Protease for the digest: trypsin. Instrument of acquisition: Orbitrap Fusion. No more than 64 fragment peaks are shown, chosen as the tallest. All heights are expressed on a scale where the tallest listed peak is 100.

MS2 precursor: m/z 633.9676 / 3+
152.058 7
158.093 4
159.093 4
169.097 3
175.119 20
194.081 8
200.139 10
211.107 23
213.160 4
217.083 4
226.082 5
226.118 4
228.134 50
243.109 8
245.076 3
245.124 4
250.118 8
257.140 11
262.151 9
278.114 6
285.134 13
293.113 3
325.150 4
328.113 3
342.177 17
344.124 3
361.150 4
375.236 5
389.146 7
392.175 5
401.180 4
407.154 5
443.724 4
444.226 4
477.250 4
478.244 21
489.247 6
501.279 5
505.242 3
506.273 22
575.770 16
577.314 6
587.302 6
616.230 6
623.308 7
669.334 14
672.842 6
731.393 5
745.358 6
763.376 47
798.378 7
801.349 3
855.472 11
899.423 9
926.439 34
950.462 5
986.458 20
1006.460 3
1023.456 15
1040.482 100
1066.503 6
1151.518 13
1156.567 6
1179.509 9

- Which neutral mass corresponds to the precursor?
  1898.881 Da [(m/z − 1.00728) × 3].

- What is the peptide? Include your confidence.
  #1 HFDTDKGISTEYPAYR | very high

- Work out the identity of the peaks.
  158.093,y1-NH3+
175.119,y1+
245.124,y4-NH3++
257.140,a2+
285.134,b2+
392.175,b7-H2O++
401.180,b7++
489.247,y4-NH3+
506.273,y4+
616.230,b5+
669.334,y5+
798.378,y6+
801.349,b7+
899.423,y7+
986.458,y8+
1156.567,y10+

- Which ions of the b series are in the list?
  b2, b5 and b7.

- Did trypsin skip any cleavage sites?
  1, after K6.

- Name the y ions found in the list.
  y1, y4, y5, y6, y7, y8 and y10.